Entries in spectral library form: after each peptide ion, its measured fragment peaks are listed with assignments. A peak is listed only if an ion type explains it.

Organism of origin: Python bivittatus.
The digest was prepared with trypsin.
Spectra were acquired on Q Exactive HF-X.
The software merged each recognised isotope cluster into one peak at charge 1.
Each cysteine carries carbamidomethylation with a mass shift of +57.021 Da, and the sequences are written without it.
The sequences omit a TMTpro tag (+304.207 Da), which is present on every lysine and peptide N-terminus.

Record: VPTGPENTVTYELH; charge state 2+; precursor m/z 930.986
110.072 24 Imm-H
136.076 7 Imm-Y
156.077 77 y1
251.150 6 y2-H2O
265.118 6 TY internal
269.162 25 y2
305.215 18 tag ion
376.288 32 a1
380.193 6 y3-H2O
394.161 5 TYE internal
398.204 8 y3
404.283 100 b1
561.268 7 y4
602.384 10 b3
659.405 11 b4
662.314 9 y5
999.542 7 b7
1082.580 27 b8-H2O
1100.591 35 b8
1181.647 10 b9-H2O
1199.661 9 b9
1259.591 5 y11
1282.697 9 b10-H2O
1300.709 12 b10
Chance of being right: 0.99

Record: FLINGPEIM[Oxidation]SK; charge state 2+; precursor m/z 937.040
120.081 78 Imm-F
305.215 58 tag ion
424.288 29 a1
451.320 51 y1
452.283 95 b1
538.352 33 y2
565.367 100 b2
621.389 41 y3-CH4SO
678.451 67 b3
792.494 47 b4
849.516 30 b5
1017.589 38 y7-CH4SO
1131.633 44 y8-CH4SO
1188.694 23 b8
1873.084 70 parent
Chance of being right: 0.99

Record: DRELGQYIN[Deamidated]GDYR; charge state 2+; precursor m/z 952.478
136.076 3 Imm-Y
175.119 10 y1
305.214 2 tag ion
321.156 4 y2-NH3
338.182 100 y2
420.241 4 b1
510.231 24 y4
576.344 2 b2
625.258 2 y5
986.524 2 b6-NH3
1138.620 2 a7
1166.612 3 b7
1251.702 3 a8
1279.699 2 b8
1377.704 4 b9-NH3
1394.724 43 b9
1548.761 2 b11-H2O
1566.770 6 b11
Chance of being right: 0.99

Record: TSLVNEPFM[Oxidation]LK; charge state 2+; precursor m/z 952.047
305.214 25 tag ion
406.262 35 b1
451.320 76 y1
493.294 34 b2
564.404 30 y2
578.383 20 a3
588.368 11 b3-H2O
606.378 60 b3
647.441 25 y3-CH4SO
677.452 13 a4
705.446 64 b4
711.439 12 y3
819.489 44 b5
891.562 94 y5-CH4SO
948.532 100 b6
955.560 46 y5
1020.606 11 y6-CH4SO
1134.647 26 y7-CH4SO
1164.660 16 a8
1192.655 18 b8
1198.646 13 y7
1233.716 12 y8-CH4SO
1275.692 11 b9-CH4SO
1433.834 9 y10-CH4SO
1903.085 81 parent
Chance of being right: 0.99